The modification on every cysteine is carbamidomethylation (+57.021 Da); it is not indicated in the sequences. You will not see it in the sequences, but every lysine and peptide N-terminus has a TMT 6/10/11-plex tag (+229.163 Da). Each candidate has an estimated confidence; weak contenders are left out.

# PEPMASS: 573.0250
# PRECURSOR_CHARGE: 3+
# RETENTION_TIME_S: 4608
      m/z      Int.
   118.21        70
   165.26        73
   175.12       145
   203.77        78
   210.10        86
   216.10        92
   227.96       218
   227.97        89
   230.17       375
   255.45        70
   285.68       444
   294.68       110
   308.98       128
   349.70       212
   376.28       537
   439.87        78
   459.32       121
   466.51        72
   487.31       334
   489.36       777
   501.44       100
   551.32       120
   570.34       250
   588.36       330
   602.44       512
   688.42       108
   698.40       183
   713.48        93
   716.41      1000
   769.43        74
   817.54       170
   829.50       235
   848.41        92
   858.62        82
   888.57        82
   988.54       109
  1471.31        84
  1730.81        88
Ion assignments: y(1) at 376.28; y(2) at 489.36; y(3) at 602.44; y(5) at 817.54; y(6) at 888.57; b(3) at 487.31; b(4) at 588.36; b(5) at 716.41; b(6) at 829.50; y(4)-NH3 at 713.48; b(4)-H2O at 570.34; b(5)-H2O at 698.40; a(3) at 459.32; a(5) at 688.42; internal SQ at 216.10; intact tag at 230.17
Assignment: VSATQLASQLIK - near certain, 99%
Mods: only the fixed ones; Molecular formula: C71[13C]8H139N17[15N]2O22; Calculated mass: 1716.0551 Da; Precursor error: -1.1 ppm; Share of listed intensity explained: 66%; Residues the ladder does not order: V1-A3, S8-Q9

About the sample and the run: Species of origin: Drosophila melanogaster. Experimental condition: material: embryos; time: 18-24 h after egg laying; extract: anti-HA immunoprecipitation; mixed conditions: BRWD3-HA IP and Oregon-R control IP, 3 replicates each. The protease used was trypsin. Peptides were fragmented with HCD and the spectra were recorded on Orbitrap Fusion.